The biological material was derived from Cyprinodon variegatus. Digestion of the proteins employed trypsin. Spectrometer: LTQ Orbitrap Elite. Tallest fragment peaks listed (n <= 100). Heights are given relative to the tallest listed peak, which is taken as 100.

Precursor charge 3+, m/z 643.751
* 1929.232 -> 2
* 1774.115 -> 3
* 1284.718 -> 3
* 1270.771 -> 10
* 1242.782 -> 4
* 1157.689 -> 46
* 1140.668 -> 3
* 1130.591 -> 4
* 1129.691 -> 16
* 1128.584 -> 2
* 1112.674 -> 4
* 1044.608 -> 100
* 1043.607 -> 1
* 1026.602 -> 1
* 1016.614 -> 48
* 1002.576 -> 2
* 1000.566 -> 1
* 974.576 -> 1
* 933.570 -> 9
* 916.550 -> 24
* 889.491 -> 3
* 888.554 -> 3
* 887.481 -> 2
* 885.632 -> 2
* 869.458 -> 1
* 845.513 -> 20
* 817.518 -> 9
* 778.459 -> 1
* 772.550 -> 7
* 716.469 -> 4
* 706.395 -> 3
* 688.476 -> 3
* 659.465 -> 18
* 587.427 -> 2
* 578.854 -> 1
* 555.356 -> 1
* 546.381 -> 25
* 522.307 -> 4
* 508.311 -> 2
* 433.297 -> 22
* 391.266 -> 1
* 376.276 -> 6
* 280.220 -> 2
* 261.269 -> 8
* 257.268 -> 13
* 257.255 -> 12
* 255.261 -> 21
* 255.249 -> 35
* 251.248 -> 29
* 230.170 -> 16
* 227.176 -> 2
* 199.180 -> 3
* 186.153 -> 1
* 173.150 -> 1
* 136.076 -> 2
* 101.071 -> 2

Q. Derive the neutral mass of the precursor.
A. Multiplying (m/z − 1.00728) by 3 gives a neutral mass of 1928.231 Da.

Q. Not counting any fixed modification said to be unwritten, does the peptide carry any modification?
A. Reportable modification: yes; a TMT 6/10/11-plex tag on the N-terminus, a TMT 6/10/11-plex tag on K1 and a TMT 6/10/11-plex tag on K11.

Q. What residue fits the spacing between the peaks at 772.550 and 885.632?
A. The distance between the peaks is 113.082, which fits the residue mass of leucine or isoleucine (L/I), 113.084.

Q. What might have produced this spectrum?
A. (tmt)-K(tmt)EEAQLIILGK(tmt)
ID confidence: 0.99

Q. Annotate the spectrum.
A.
imm Q: 101.071
internal LI-CO: 199.180
internal LI: 227.176
cleaved tag: 230.170
y1: 376.276
y2: 433.297
y3: 546.381
b1: 587.427
y4: 659.465
a2: 688.476
b2: 716.469
y5: 772.550
a3: 817.518
b3: 845.513
y6: 885.632
a4: 888.554
b4: 916.550
a5: 1016.614
b5-H2O: 1026.602
b5: 1044.608
a6: 1129.691
b6-NH3: 1140.668
b6: 1157.689
a7: 1242.782
b7: 1270.771
parent: 1929.232

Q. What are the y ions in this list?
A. y1, y2, y3, y4, y5 and y6.

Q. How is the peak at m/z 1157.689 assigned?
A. m/z 1157.689: b6, the first 6 residues (KEEAQL), charge 1+.

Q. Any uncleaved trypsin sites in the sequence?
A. 1 altogether: after K1.